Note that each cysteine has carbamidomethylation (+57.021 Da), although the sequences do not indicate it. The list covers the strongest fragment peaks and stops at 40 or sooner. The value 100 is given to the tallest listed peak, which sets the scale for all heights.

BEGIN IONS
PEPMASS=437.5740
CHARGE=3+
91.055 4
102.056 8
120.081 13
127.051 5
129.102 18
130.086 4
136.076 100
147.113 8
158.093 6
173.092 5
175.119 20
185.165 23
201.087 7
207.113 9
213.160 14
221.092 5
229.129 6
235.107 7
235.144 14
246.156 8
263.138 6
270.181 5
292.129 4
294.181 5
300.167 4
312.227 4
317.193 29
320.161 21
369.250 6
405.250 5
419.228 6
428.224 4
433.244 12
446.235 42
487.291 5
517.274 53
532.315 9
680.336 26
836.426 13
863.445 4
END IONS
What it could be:
#1 LVVYGVYAEAAR [0.99]
Mods: none; Formula: C61H95N15O17; Monoisotopic mass: 1309.7030 Da; Mass error: -2.2 ppm; Share of listed intensity explained: 82%; Bond coverage: 10 of 11; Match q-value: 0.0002
Peak annotations: 136.076: Y immonium, 517.274: y5+, 446.235: y4+, 317.193: y3+, 680.336: y6+, 185.165: a2+, 320.161: internal VYG, 175.119: y1+, 213.160: b2+, 235.144: internal VY-CO, 836.426: y8+, 532.315: b5+, 207.113: internal YA-CO, 102.056: E immonium, 246.156: y2+, 235.107: internal YA, 201.087: internal AE, 263.138: internal VY, 158.093: y1-NH3+, 419.228: internal VVYG, 229.129: y2-NH3+, 221.092: internal YG, 173.092: internal AE-CO, 300.167: y3-NH3+, 312.227: b3+, 428.224: y4-H2O+

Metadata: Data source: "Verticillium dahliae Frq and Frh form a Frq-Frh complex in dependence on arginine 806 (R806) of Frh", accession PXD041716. Organism: Verticillium dahliae JR2. Sample details: strain: JR2; material: mycelium; medium: simulated xylem medium; time: 2 days; extract: GFP pull-down eluate. Proteins were cut into peptides with trypsin. Instrument | Q Exactive HF. Processing: isotope clusters collapsed and converted to charge 1; other peaks left as measured.